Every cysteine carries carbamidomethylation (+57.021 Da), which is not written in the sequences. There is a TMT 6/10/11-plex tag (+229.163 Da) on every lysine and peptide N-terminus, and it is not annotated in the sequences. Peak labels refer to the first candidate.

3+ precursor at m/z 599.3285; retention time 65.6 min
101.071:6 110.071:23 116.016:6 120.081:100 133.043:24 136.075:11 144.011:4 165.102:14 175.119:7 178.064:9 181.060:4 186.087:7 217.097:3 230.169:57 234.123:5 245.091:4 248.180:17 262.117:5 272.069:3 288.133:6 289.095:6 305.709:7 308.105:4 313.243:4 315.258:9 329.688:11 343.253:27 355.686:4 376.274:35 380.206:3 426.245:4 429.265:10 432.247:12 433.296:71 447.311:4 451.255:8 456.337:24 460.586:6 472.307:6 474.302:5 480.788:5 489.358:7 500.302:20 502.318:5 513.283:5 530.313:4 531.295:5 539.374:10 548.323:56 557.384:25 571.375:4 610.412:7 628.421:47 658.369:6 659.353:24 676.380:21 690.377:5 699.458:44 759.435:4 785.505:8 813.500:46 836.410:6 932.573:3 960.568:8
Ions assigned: 101.07 is imm Q | 120.08 is imm F | 133.04 is imm C(cam) | 186.09 is int(AN) | 230.17 is intact tag | 234.12 is int(NF-CO) | 262.12 is int(NF) | 289.10 is int(CQ) | 308.11 is int(FC) | 315.26 is a1 | 343.25 is b1 | 376.27 is y1 | 433.30 is y2 | 456.34 is b2 | 530.31 is y3-H2O | 531.30 is y3-NH3 | 539.37 is b3-H2O | 548.32 is y3 | 557.38 is b3 | 610.41 is b4-H2O | 628.42 is b4 | 658.37 is y4-H2O | 659.35 is y4-NH3 | 676.38 is y4 | 699.46 is b5 | 785.51 is a6 | 813.50 is b6 | 836.41 is y5 | 932.57 is a7 | 960.57 is b7
Peptide: LITAANFCQN[+0.9840]GK
Estimated confidence: 0.99
Mods: deamidation on N10 | Elemental formula: C73[13C]8H132N18[15N]2O23S | Monoisotopic mass: 1794.9704 Da | Precursor mass error: -3.7 ppm | Share of listed intensity explained: 74% | Bond coverage: 11 of 11 | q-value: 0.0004 | Source protein: WD repeat-containing protein 44 (Wdr44, Q6NVE8) | Observed mass: 1794.964 Da | Order not fixed by the main ion series: none

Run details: This sample is of Mus musculus origin. Conditions of this sample: material: CD4+ T cell blasts; extract: streptavidin affinity purification; mixed: p110δ-AviTag vs control pull-down, unstimulated vs TCR-stimulated. The protease used was trypsin. Instrument: Q Exactive Plus, HCD.